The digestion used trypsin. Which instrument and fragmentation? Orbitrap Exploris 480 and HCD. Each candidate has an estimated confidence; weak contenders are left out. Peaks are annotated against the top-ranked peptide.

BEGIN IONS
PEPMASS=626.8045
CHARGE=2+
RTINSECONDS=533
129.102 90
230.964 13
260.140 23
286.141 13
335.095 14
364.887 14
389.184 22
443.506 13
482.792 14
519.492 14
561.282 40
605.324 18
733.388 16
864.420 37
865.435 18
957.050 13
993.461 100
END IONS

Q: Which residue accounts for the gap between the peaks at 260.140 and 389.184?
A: The interval measures 129.044 and matches glutamate (E), residue mass 129.043.

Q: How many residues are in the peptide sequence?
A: It has 10 residues.

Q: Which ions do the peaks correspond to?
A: 260.140 [b2] | 389.184 [b3] | 561.282 [y9²⁺] | 605.324 [y5] | 733.388 [y6] | 864.420 [y7] | 993.461 [y8]

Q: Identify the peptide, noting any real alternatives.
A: MKEMQSTLER 99%

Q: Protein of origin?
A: MerR family transcriptional regulator (CPZ25_017905, A0A4V1GMF5), residues 95 to 104.

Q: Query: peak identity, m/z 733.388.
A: Ion y6 is the peak at m/z 733.388: the last 6 residues (QSTLER), charge 1+.